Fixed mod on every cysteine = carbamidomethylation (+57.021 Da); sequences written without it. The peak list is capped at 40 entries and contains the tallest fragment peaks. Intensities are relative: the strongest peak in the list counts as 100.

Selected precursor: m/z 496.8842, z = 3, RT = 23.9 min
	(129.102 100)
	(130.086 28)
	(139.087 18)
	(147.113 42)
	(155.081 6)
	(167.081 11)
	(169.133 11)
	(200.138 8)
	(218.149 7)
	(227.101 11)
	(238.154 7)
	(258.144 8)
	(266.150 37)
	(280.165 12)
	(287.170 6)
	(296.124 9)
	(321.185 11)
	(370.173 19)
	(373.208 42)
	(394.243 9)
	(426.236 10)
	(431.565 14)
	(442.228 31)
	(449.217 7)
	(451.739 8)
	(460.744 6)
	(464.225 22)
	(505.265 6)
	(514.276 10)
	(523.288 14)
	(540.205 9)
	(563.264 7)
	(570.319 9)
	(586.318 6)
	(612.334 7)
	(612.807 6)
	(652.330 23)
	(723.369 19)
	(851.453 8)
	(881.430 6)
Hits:
* S[Phospho]PVKEEAKS[Phospho]PEK [high]
Mods: phosphorylation on S1 and phosphorylation on S9; Molecular formula: C57H99N15O27P2; Theoretical neutral mass: 1487.6310 Da; Precursor mass error: -0.2 ppm; Share of listed intensity explained: 78%; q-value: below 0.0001; Neutral mass: 1487.631 Da; Residues whose order the peaks leave open: S1-V3, K4-E6, A7-K8, P10-E11
Fragment ions: 129.10 -> y1-H2O; 130.09 -> y1-NH3; 147.11 -> y1; 167.08 -> b2-H3PO4; 200.14 -> internal AK; 227.10 -> internal PE; 258.14 -> y2-H2O; 266.15 -> b3-H3PO4; 321.19 -> y6-H3PO4(2+); 370.17 -> y6(2+); 373.21 -> y3; 394.24 -> b4-H3PO4; 426.24 -> b8-H3PO4(2+); 442.23 -> y4-H3PO4; 464.23 -> parent-H3PO4(3+); 514.28 -> y9-H3PO4(2+); 523.29 -> b5-H3PO4; 540.21 -> y4; 563.26 -> y9(2+); 570.32 -> y5-H3PO4; 612.33 -> y11-H3PO4(2+); 652.33 -> b6-H3PO4; 723.37 -> b7-H3PO4; 851.45 -> b8-H3PO4

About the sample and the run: Organisms in this study: Macaca mulatta and Rattus norvegicus. Sample conditions: material: dorsolateral prefrontal cortex; time: 28.6 years of age; age group: aged; extract: heat-stable fraction, TiO2 phosphopeptide enrichment. The protease here was trypsin. Mass spectrometer: Q Exactive.